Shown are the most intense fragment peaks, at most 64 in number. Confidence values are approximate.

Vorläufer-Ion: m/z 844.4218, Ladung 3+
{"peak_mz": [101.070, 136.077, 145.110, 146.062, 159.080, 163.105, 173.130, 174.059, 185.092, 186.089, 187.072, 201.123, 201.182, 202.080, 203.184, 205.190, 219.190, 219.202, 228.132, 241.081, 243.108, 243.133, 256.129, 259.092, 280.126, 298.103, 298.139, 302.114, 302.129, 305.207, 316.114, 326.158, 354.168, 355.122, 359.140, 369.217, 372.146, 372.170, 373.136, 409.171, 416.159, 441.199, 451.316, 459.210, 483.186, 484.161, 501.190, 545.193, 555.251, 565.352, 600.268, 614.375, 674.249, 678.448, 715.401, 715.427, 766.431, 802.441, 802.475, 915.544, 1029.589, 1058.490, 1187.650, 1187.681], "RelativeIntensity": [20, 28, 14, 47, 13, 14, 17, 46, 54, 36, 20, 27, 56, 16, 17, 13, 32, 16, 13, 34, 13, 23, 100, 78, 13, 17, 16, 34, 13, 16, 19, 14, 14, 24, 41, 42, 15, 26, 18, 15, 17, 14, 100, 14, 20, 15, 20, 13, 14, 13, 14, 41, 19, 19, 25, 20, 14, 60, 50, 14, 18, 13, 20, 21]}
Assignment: (ac)-MQGGEEVSIEELASNLSTYK(itraq8) - firm, 99%
Elemental formula: C101[13C]7H175N26[15N]O40S | Error: +0.8 ppm | Bonds covered: 14 of 19 | Residues whose order the peaks leave open: V7-E10, E11-L12, A13-S14
Assigned peaks:
101.070  imm Q
136.077  imm Y
146.062  a1
174.059  b1
243.108  int. QGG
298.103  int. GEE-18
302.114  b2
316.114  int. GEE
359.140  b3
373.136  int. GGEE
416.159  b4
451.316  y1
459.210  int. SIEE
545.193  b5
614.375  y2
674.249  b6
715.401  y10(2+)
715.427  y3
802.475  y4
915.544  y5
1029.589  y6
1187.650  y8

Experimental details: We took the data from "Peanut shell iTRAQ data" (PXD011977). Material from Arachis hypogaea was analysed. The sample: run type: fraction series; material: shell; extract: high-pH reversed-phase peptide fraction; itraq channels: mixed treatment conditions. The protease used was trypsin. Instrument for these spectra: TripleTOF 5600.